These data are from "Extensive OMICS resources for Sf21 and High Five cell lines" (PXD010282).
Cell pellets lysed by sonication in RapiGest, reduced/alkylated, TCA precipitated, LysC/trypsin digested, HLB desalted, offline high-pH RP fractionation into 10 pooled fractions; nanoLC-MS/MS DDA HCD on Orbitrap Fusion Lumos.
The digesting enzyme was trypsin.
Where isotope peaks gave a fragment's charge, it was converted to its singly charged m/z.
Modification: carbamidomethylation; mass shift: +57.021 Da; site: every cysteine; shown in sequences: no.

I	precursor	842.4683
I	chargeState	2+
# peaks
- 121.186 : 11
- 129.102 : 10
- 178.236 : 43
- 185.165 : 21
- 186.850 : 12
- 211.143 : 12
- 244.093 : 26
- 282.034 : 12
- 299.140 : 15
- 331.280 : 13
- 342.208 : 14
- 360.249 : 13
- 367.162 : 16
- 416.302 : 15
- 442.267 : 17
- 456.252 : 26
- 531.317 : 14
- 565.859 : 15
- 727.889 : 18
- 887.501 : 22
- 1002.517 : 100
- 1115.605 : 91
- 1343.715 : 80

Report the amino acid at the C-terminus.
Residue: lysine (K).

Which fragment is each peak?
mz,ion
129.102,y1-H2O
185.165,a2
244.093,internal-QD
416.302,y3
456.252,b4
531.317,y4
727.889,y12-NH3++
887.501,y7
1002.517,y8
1115.605,y9
1343.715,y11

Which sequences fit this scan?
1) VLQDIIDQVEDLRK (near certain)

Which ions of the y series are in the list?
y3, y4, y7, y8, y9 and y11.

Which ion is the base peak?
For m/z 1002.517, the assignment is y8: the last 8 residues (DQVEDLRK), charge 1+.

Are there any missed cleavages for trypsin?
Missed cleavages: 1; C-terminal to R13.